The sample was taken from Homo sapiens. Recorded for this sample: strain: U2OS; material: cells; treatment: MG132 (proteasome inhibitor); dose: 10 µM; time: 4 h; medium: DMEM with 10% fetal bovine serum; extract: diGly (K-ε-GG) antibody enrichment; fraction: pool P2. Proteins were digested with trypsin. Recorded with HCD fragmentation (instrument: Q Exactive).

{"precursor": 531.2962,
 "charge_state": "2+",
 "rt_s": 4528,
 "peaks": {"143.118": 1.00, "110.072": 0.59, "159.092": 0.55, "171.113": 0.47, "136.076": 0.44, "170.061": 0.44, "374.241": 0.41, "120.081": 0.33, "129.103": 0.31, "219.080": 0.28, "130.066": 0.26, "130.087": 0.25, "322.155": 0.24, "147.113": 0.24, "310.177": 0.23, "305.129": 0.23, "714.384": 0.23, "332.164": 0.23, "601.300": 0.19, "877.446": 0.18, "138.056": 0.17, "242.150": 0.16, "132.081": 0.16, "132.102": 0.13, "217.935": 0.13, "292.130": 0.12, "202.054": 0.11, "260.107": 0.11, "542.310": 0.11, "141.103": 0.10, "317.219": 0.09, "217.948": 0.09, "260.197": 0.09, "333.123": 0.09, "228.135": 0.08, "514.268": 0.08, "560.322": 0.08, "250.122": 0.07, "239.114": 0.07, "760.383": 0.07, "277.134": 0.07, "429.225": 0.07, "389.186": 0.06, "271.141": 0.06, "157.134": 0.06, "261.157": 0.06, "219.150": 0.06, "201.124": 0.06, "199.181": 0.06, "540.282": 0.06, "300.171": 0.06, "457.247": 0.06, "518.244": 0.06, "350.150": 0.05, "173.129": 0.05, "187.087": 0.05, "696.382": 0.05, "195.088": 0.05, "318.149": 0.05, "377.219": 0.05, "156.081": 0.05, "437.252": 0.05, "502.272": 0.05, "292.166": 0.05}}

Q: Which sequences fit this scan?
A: AVAM[Oxidation]LWK[GG]L
Match confidence: 99%

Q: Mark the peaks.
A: 143.118 (a2), 159.092 (immonium W), 171.113 (b2), 374.241 (y2), 332.164 (int AM[Oxidation]L), 242.150 (b3), 132.102 (y1), 542.310 (y3-H2O), 560.322 (y3), 389.186 (b4), 518.244 (int AM[Oxidation]LW), 318.149 (int VAM[Oxidation]), 502.272 (b5)

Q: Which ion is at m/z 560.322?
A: Ion: y3. m/z: 560.322. Corresponds to the last 3 residues (WKL), charge 1+.

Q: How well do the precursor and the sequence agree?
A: Taking 531.2942 as the calculated m/z, the error equals +3.7 ppm.